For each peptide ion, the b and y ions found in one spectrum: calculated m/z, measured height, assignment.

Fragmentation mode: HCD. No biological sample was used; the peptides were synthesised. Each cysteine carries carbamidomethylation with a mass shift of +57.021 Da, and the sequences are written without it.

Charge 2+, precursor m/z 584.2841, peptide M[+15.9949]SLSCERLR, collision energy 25
175.119[100] (y1) | 444.304[77] (y3) | 993.449[58] (b8) | 348.159[36] (b3)
235.075[32] (b2) | 288.203[31] (y2) | 467.250[23] (y7(2+)) | 724.264[23] (b6)
510.766[18] (y8(2+)) | 820.409[18] (y6) | 880.365[17] (b7) | 410.708[15] (y6(2+))
435.191[11] (b4) | 573.347[9] (y4) | 497.228[7] (b8(2+)) | 933.493[6] (y7)

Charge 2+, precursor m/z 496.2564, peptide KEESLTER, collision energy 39
863.411[100] (y7) | 734.368[69] (y6) | 175.119[50] (y1) | 605.325[46] (y5)
518.293[13] (y4) | 405.209[11] (y3) | 258.145[8] (b2) | 304.162[8] (y2)
587.304[3] (b5)

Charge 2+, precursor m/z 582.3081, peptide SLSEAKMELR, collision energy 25
288.203[100] (y2) | 201.123[31] (b2) | 482.250[22] (y8(2+)) | 548.286[16] (y4)
175.119[14] (y1) | 747.418[12] (y6) | 963.493[12] (y8) | 676.381[11] (y5)
288.155[6] (b3) | 417.198[5] (b4) | 417.246[5] (y3) | 876.413[5] (b8)
488.235[3] (b5) | 374.213[2] (y6(2+)) | 438.734[2] (y7(2+)) | 616.330[2] (b6)
538.792[1] (y9(2+))

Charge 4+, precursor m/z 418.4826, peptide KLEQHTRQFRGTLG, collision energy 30
494.936[100] (b12(3+)) | 518.288[40] (y9(2+)) | 514.943[31] (y13(3+)) | 532.630[22] (b13(3+))
189.123[12] (y2) | 391.548[12] (y10(3+)) | 586.818[12] (y10(2+)) | 650.847[10] (y11(2+))
715.368[9] (y12(2+)) | 371.229[6] (b3) | 477.248[6] (y12(3+)) | 467.764[4] (y8(2+))
242.186[3] (b2) | 434.234[3] (y11(3+)) | 461.253[3] (b11(3+)) | 318.677[1] (b5(2+))
741.900[1] (b12(2+))

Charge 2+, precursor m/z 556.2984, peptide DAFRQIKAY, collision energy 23
465.761[100] (b8(2+)) | 731.383[53] (b6) | 859.478[45] (b7) | 253.118[26] (y2)
498.785[23] (y8(2+)) | 430.243[14] (b7(2+)) | 182.081[11] (y1) | 381.213[11] (y3)
618.299[5] (b5) | 187.071[4] (b2) | 463.266[4] (y7(2+)) | 490.241[3] (b4)
925.525[2] (y7) | 930.516[2] (b8)

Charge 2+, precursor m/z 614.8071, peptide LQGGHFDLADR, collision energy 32
987.464[100] (y9) | 494.236[45] (y9(2+)) | 736.362[45] (y6) | 175.119[33] (y1)
474.267[29] (y4) | 589.294[25] (y5) | 242.150[21] (b2) | 437.214[20] (y7(2+))
558.265[16] (y10(2+)) | 873.421[12] (y7) | 930.443[12] (y8) | 465.725[8] (y8(2+))
493.252[8] (b5) | 361.183[7] (y3) | 755.347[6] (b7) | 290.146[4] (y2)
299.171[4] (b3) | 1054.495[4] (b10) | 1115.523[4] (y10) | 640.320[3] (b6)
868.431[2] (b8) | 939.468[2] (b9) | 356.193[1] (b4)

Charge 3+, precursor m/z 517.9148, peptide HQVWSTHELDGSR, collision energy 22
643.810[100] (y11(2+)) | 707.839[88] (y12(2+)) | 503.230[78] (b8(2+)) | 438.709[45] (b7(2+))
547.283[43] (y5) | 676.326[43] (y6) | 407.196[39] (y7(2+)) | 617.286[37] (b10(2+))
266.125[32] (b2) | 319.172[29] (y3) | 559.773[25] (b9(2+)) | 594.276[24] (y10(2+))
434.199[19] (y4) | 739.352[11] (b6) | 501.236[10] (y9(2+)) | 365.193[9] (b3)
457.720[8] (y8(2+)) | 813.385[7] (y7) | 551.273[4] (b4) | 638.305[4] (b5)

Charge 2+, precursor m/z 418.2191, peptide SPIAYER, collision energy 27
538.262[100] (y4) | 651.346[67] (y5) | 374.703[44] (y6(2+)) | 467.225[26] (y3)
185.092[24] (b2) | 175.119[8] (y1) | 298.176[7] (b3) | 748.399[5] (y6)
369.213[4] (b4) | 304.162[3] (y2) | 326.177[2] (y5(2+)) | 661.319[2] (b6)

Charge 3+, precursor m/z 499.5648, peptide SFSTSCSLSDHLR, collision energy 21
631.793[100] (y11(2+)) | 235.108[16] (b2) | 588.277[10] (y10(2+)) | 537.753[7] (y9(2+))
627.321[3] (y5) | 175.119[2] (y1) | 322.140[2] (b3) | 494.237[2] (y8(2+))
705.328[2] (y12(2+)) | 414.222[1] (y7(2+))

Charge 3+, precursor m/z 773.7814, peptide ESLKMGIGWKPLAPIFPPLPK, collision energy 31
551.355[100] (y5) | 908.560[87] (y8) | 1189.734[71] (y11) | 244.166[66] (y2)
698.424[31] (y6) | 979.598[31] (y9) | 454.784[18] (y8(2+)) | 1002.508[18] (b9)
931.542[14] (y17(2+)) | 1130.603[14] (b10) | 589.301[12] (b5) | 147.113[11] (y1)
759.407[11] (b7) | 811.508[10] (y7) | 217.082[9] (b2) | 595.371[9] (y11(2+))
646.323[8] (b6) | 816.428[8] (b8) | 866.021[8] (y16(2+)) | 884.995[8] (b16(2+))
706.392[7] (b13(2+)) | 1092.682[7] (y10) | 454.302[6] (y4) | 490.302[6] (y9(2+))
659.418[6] (y12(2+)) | 1411.777[6] (b13) | 458.261[5] (b4) | 995.589[5] (y18(2+))
614.331[4] (b11(2+)) | 330.166[3] (b3) | 357.250[3] (y3) | 780.969[3] (y14(2+))
1317.829[3] (y12) | 1768.982[3] (b16) | 1052.131[2] (y19(2+)) | 1621.913[2] (b15)

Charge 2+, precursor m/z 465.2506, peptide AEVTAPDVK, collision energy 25
201.087[100] (b2) | 729.414[96] (y7) | 630.346[92] (y6) | 458.261[31] (y4)
529.298[28] (y5) | 246.181[17] (y2) | 365.211[15] (y7(2+)) | 300.155[14] (b3)
401.203[4] (b4) | 147.113[2] (y1) | 315.676[2] (y6(2+)) | 472.240[2] (b5)
858.457[2] (y8) | 361.208[1] (y3)

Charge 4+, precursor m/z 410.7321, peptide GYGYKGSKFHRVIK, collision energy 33
536.325[100] (y9(2+)) | 600.372[80] (y10(2+)) | 473.945[74] (y12(3+)) | 147.113[45] (y1)
652.425[29] (y5) | 221.092[26] (b2) | 799.494[20] (y6) | 400.250[16] (y6(2+))
400.584[16] (y10(3+)) | 454.938[16] (y11(3+)) | 260.197[14] (y2) | 515.366[11] (y4)
507.814[10] (y8(2+)) | 326.716[9] (y5(2+)) | 1071.642[7] (y9) | 464.298[6] (y7(2+))
498.605[4] (b13(3+)) | 710.415[4] (y12(2+)) | 747.404[4] (b13(2+)) | 359.265[3] (y3)
927.589[3] (y7) | 267.169[2] (y6(3+)) | 357.886[2] (y9(3+)) | 218.147[1] (y5(3+))

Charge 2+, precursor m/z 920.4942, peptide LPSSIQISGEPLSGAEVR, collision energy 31
1101.553[100] (y11) | 828.457[61] (y8) | 1342.696[61] (y13) | 1214.638[57] (y12)
626.351[39] (b6) | 1014.521[36] (y10) | 385.208[29] (b4) | 175.119[18] (y1)
863.952[18] (y17(2+)) | 211.144[14] (b2) | 274.187[14] (y2) | 298.176[14] (b3)
618.321[14] (y6) | 1629.844[14] (y16) | 498.292[11] (b5) | 531.289[11] (y5)
957.500[11] (y9) | 1455.780[11] (y14) | 739.435[7] (b7) | 826.467[7] (b8)
1542.812[7] (y15) | 1012.531[4] (b10)

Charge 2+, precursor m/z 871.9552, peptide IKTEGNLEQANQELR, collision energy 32
1501.724[100] (y13) | 987.485[76] (y8) | 1271.634[69] (y11) | 815.413[65] (y14(2+))
858.443[53] (y7) | 1400.676[45] (y12) | 730.384[41] (y6) | 242.186[40] (b2)
1100.569[33] (y9) | 288.203[26] (y2) | 659.347[23] (y5) | 175.119[21] (y1)
1214.612[19] (y10) | 343.234[15] (b3) | 545.304[14] (y4) | 417.246[11] (y3)
643.341[10] (b6) | 472.277[8] (b4) | 756.425[6] (b7) | 885.468[6] (b8)
1084.563[6] (b10) | 1455.707[5] (b13) | 751.366[4] (y13(2+)) | 1326.665[4] (b12)
529.298[3] (b5)